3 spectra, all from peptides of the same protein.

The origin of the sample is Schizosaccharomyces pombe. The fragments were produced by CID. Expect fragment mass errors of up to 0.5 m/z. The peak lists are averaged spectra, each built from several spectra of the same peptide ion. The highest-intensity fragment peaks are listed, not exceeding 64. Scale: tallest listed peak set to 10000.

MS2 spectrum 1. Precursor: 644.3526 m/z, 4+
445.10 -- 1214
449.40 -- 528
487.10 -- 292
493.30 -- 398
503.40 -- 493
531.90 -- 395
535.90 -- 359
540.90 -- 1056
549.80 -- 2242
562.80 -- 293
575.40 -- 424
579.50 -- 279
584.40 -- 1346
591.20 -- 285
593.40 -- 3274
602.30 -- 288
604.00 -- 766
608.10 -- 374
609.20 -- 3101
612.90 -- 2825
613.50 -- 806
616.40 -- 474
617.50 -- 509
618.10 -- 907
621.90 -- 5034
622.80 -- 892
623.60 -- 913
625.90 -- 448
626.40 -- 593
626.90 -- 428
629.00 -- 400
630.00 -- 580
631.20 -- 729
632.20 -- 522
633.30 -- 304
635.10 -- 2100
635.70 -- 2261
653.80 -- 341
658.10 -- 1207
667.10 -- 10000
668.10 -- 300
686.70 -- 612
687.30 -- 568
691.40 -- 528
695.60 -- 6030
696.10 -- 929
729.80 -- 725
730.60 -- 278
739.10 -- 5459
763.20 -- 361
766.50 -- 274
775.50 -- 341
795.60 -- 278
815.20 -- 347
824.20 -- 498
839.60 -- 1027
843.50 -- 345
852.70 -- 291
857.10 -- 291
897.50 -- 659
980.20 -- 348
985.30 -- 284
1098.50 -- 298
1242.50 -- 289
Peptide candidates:
  STSHVEETGGLSGPPLKPIALNTLR	99%
Fragment ions:
445.10 -- 1214 "y(12)^3"
449.40 -- 528 "?"
487.10 -- 292 "?"
493.30 -- 398 "?"
503.40 -- 493 "y(4)"
531.90 -- 395 "?"
535.90 -- 359 "?"
540.90 -- 1056 "b(11)-18^2"
549.80 -- 2242 "b(11)^2 or y(16)^3"
562.80 -- 293 "?"
575.40 -- 424 "?"
579.50 -- 279 "?"
584.40 -- 1346 "b(12)-18^2"
591.20 -- 285 "?"
593.40 -- 3274 "b(12)^2"
602.30 -- 288 "?"
604.00 -- 766 "?"
608.10 -- 374 "?"
609.20 -- 3101 "?"
612.90 -- 2825 "b(13)-18^2"
613.50 -- 806 "?"
616.40 -- 474 "y(5)"
617.50 -- 509 "?"
618.10 -- 907 "?"
621.90 -- 5034 "b(13)^2"
622.80 -- 892 "?"
623.60 -- 913 "?"
625.90 -- 448 "?"
626.40 -- 593 "?"
626.90 -- 428 "?"
629.00 -- 400 "?"
630.00 -- 580 "?"
631.20 -- 729 "?"
632.20 -- 522 "?"
633.30 -- 304 "?"
635.10 -- 2100 "?"
635.70 -- 2261 "?"
653.80 -- 341 "?"
658.10 -- 1207 "y(12)-18^2"
667.10 -- 10000 "y(12)^2"
668.10 -- 300 "?"
686.70 -- 612 "?"
687.30 -- 568 "?"
691.40 -- 528 "?"
695.60 -- 6030 "y(13)^2"
696.10 -- 929 "?"
729.80 -- 725 "?"
730.60 -- 278 "?"
739.10 -- 5459 "y(14)^2"
763.20 -- 361 "?"
766.50 -- 274 "?"
775.50 -- 341 "b(16)^2"
795.60 -- 278 "y(15)^2"
815.20 -- 347 "?"
824.20 -- 498 "?"
839.60 -- 1027 "b(17)^2"
843.50 -- 345 "?"
852.70 -- 291 "y(17)^2"
857.10 -- 291 "?"
897.50 -- 659 "y(8)"
980.20 -- 348 "b(20)^2"
985.30 -- 284 "b(10)"
1098.50 -- 298 "b(11)"
1242.50 -- 289 "b(13)"

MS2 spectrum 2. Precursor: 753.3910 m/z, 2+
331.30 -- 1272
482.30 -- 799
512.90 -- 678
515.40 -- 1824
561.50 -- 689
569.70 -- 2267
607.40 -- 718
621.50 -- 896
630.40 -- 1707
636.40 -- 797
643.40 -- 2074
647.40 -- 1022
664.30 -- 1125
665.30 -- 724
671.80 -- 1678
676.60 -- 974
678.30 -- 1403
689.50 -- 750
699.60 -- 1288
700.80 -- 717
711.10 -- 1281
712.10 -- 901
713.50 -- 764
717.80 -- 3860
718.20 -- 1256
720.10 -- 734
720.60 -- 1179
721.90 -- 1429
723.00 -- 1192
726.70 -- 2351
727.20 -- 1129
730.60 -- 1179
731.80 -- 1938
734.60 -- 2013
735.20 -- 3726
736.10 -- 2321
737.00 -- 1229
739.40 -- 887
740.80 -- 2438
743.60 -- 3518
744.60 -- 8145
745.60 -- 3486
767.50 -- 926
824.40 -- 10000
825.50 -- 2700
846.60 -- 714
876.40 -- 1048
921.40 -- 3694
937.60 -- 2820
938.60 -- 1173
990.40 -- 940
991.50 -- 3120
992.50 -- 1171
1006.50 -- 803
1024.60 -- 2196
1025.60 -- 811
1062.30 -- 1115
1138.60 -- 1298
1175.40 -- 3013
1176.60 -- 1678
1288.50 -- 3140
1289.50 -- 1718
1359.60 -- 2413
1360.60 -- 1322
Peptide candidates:
  YGFNSIGHDAILAK	99%
Fragment ions:
331.30 -- 1272 "y(3)"
482.30 -- 799 "b(4)"
512.90 -- 678 "y(10)^2"
515.40 -- 1824 "y(5)"
561.50 -- 689 "?"
569.70 -- 2267 "?"
607.40 -- 718 "?"
621.50 -- 896 "?"
630.40 -- 1707 "y(6)"
636.40 -- 797 "?"
643.40 -- 2074 "y(12)^2"
647.40 -- 1022 "?"
664.30 -- 1125 "b(6)-18"
665.30 -- 724 "?"
671.80 -- 1678 "?"
676.60 -- 974 "?"
678.30 -- 1403 "?"
689.50 -- 750 "?"
699.60 -- 1288 "?"
700.80 -- 717 "?"
711.10 -- 1281 "?"
712.10 -- 901 "?"
713.50 -- 764 "?"
717.80 -- 3860 "?"
718.20 -- 1256 "?"
720.10 -- 734 "?"
720.60 -- 1179 "?"
721.90 -- 1429 "?"
723.00 -- 1192 "?"
726.70 -- 2351 "?"
727.20 -- 1129 "?"
730.60 -- 1179 "?"
731.80 -- 1938 "?"
734.60 -- 2013 "?"
735.20 -- 3726 "?"
736.10 -- 2321 "?"
737.00 -- 1229 "?"
739.40 -- 887 "b(7)"
740.80 -- 2438 "?"
743.60 -- 3518 "?"
744.60 -- 8145 "precursor-18^2"
745.60 -- 3486 "?"
767.50 -- 926 "y(7)"
824.40 -- 10000 "y(8)"
825.50 -- 2700 "y(8)+i"
846.60 -- 714 "?"
876.40 -- 1048 "b(8)"
921.40 -- 3694 "?"
937.60 -- 2820 "y(9)"
938.60 -- 1173 "y(9)+i"
990.40 -- 940 "?"
991.50 -- 3120 "b(9)"
992.50 -- 1171 "b(9)+i"
1006.50 -- 803 "y(10)-18"
1024.60 -- 2196 "y(10)"
1025.60 -- 811 "y(10)+i"
1062.30 -- 1115 "b(10)"
1138.60 -- 1298 "y(11)"
1175.40 -- 3013 "b(11)"
1176.60 -- 1678 "b(11)+i"
1288.50 -- 3140 "b(12)"
1289.50 -- 1718 "b(12)+i"
1359.60 -- 2413 "b(13)"
1360.60 -- 1322 "b(13)+i"

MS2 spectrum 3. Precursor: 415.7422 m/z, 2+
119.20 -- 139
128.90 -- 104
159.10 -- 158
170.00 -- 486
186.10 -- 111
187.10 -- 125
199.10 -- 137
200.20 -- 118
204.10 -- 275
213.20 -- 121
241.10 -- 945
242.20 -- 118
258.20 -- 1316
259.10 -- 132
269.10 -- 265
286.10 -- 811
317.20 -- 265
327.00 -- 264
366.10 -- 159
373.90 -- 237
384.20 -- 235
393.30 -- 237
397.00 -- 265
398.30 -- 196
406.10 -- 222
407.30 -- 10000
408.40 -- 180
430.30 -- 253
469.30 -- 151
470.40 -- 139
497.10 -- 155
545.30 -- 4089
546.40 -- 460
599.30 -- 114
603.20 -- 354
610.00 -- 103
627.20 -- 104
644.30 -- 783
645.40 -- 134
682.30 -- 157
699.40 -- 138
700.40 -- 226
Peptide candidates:
  WVDIIGK	99%
Fragment ions:
119.20 -- 139 "?"
128.90 -- 104 "?"
159.10 -- 158 "?"
170.00 -- 486 "?"
186.10 -- 111 "?"
187.10 -- 125 "?"
199.10 -- 137 "?"
200.20 -- 118 "?"
204.10 -- 275 "y(2)"
213.20 -- 121 "?"
241.10 -- 945 "?"
242.20 -- 118 "?"
258.20 -- 1316 "a(2)"
259.10 -- 132 "?"
269.10 -- 265 "b(2)-17"
286.10 -- 811 "b(2)"
317.20 -- 265 "y(3)"
327.00 -- 264 "?"
366.10 -- 159 "?"
373.90 -- 237 "?"
384.20 -- 235 "?"
393.30 -- 237 "?"
397.00 -- 265 "?"
398.30 -- 196 "?"
406.10 -- 222 "?"
407.30 -- 10000 "?"
408.40 -- 180 "?"
430.30 -- 253 "y(4)"
469.30 -- 151 "?"
470.40 -- 139 "?"
497.10 -- 155 "?"
545.30 -- 4089 "y(5)"
546.40 -- 460 "y(5)+i"
599.30 -- 114 "?"
603.20 -- 354 "?"
610.00 -- 103 "?"
627.20 -- 104 "?"
644.30 -- 783 "y(6)"
645.40 -- 134 "y(6)+i"
682.30 -- 157 "?"
699.40 -- 138 "?"
700.40 -- 226 "?"

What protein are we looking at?
Dihydroorotate dehydrogenase (quinone), mitochondrial (ura3, P32747).

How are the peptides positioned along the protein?
YGFNSIGHDAILAK (173-186), STSHVEETGGLSGPPLKPIALNTLR (346-370), WVDIIGK (435-441).

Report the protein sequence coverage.
Coverage = 46/443 residues = 10%.